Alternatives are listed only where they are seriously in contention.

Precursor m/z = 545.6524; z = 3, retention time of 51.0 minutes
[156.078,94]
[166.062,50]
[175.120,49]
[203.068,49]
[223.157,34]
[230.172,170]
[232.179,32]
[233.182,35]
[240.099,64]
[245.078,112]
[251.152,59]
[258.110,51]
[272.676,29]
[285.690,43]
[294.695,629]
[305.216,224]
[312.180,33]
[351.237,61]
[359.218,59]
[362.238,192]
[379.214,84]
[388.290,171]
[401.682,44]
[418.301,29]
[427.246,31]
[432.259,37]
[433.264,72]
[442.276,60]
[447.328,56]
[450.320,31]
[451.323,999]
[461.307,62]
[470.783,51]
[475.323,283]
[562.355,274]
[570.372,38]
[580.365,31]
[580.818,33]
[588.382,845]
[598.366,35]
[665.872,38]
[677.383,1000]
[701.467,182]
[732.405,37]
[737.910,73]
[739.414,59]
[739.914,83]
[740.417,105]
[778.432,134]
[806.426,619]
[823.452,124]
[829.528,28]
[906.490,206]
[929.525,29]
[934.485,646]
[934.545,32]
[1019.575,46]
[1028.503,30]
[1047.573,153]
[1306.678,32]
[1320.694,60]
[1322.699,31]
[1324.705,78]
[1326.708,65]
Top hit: (tmtpro)-GLSDEQIHK(tmtpro)
Match probability: 99%
Modifications: a TMTpro tag on the N-terminus and a TMTpro tag on K9
Calculated monoisotopic mass: 1633.9285 Da
Precursor mass error: +4.2 ppm
Intensity explained: 78%
Backbone bonds with an ion: 8 of 8
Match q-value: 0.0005
From protein: E3 ubiquitin-protein ligase RNF25 (Rnf25, Q9QZR0)
Precursor neutral mass: 1633.935 Da
Peaks accounted for: internal SD = 203.07; internal IH-CO = 223.16; internal EQ-H2O = 240.10; internal DE = 245.08; internal IH = 251.15; internal EQ = 258.11; y2 2+ = 294.70; whole tag = 305.22; y3 2+ = 351.24; b1 = 362.24; internal QIH = 379.21; a2 = 447.33; y1 = 451.32; y5-H2O 2+ = 470.78; b2 = 475.32; b3 = 562.36; y2-H2O = 570.37; y7 2+ = 580.82; y2 = 588.38; b4 = 677.38; y3 = 701.47; a5 = 778.43; b5 = 806.43; y4 = 829.53; a6 = 906.49; b6 = 934.49; a7 = 1019.58; b7 = 1047.57

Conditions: Sample species: Mus musculus. Sample conditions: run type: fraction series; material: cerebellum; fraction: 64. The protease used was trypsin. Peptides were fragmented with HCD and the spectra were recorded on Orbitrap Exploris 480.